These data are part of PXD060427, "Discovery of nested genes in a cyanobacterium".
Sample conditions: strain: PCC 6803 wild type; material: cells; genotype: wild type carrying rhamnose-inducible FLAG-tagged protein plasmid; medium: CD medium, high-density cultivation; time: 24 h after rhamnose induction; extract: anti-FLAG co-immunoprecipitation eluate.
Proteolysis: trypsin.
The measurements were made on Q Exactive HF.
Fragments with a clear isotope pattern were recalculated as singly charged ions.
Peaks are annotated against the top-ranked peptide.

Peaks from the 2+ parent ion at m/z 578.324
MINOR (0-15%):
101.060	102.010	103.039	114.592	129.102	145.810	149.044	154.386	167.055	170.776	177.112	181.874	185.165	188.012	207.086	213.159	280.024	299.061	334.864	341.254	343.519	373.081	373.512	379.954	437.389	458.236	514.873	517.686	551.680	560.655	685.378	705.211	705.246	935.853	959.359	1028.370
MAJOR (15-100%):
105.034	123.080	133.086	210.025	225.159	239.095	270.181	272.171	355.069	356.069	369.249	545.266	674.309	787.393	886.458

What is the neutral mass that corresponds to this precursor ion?
The m/z less the proton mass (1.00728), all multiplied by 2, is 1154.633 Da.

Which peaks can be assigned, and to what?
787.393 is y(7); 270.181 is b(3); 674.309 is y(6); 545.266 is y(5); 272.171 is y(2); 886.458 is y(8); 369.249 is b(4); 129.102 is a(2); 341.254 is a(4); 458.236 is y(4)

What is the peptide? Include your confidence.
VGLVLESGEPR (confidence 99%)

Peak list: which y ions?
y2, y4, y5, y6, y7 and y8.

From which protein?
Ferredoxin-dependent glutamate synthase 1 (gltB, P55037), residues 683 to 693.